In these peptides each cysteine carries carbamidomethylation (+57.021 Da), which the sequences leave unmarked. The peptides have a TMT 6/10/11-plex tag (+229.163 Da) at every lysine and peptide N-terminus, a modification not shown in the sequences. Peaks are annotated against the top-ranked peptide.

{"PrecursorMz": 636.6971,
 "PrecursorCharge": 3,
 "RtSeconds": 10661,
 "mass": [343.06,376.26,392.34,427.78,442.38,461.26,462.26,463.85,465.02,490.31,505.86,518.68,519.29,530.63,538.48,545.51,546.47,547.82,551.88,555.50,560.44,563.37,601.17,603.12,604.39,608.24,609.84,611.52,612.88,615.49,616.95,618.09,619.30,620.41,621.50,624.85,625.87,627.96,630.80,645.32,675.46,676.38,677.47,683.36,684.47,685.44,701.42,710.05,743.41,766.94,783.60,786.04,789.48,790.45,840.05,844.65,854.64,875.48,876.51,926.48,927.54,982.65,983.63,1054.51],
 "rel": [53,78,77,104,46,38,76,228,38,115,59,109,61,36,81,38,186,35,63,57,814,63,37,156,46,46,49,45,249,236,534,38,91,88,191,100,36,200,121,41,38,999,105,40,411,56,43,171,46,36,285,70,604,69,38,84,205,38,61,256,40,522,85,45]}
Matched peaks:
427.78: b6(2+)
442.38: b2
463.85: y8(2+)
490.31: y4
555.50: b3
560.44: b8(2+)
563.37: y10(2+)
612.88: y11(2+)
616.95: b9(2+)
619.30: y5
630.80: precursor-H2O(3+)
676.38: y6
684.47: b4
685.44: b4+i
710.05: b11(2+)
783.60: b5 or y14(2+)
789.48: y7
790.45: y7+i
854.64: b6
926.48: y8
927.54: y8+i
982.65: b7
983.63: b7+i
1054.51: y9
Interpretation: LVLEVAQHLGES(+27.99)TVR 60%; or LVLEVAQHLGEST(+27.99)VR 30%; or something unlisted 10%
The fragments leave the site open.
Protein match: ATP synthase F(1) complex subunit beta, mitochondrial (ATP5F1B, P06576) | Measured neutral mass: 1907.069 Da

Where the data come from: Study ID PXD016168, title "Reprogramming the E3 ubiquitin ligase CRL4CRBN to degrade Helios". The sample was taken from Homo sapiens. Sample conditions: run type: fraction series; strain: Jurkat; material: cells; health: T-cell acute lymphoblastic leukemia cell line; time: 4 hours; tmt channels: vehicle (DMSO) x3, ALV1 1 µM, ALV2 1 µM; fraction: 24. The peptides come from proteins digested with trypsin. Tandem mass spectra were obtained on Orbitrap Fusion Lumos by means of CID fragmentation. Expect fragment mass errors of up to 0.5 m/z.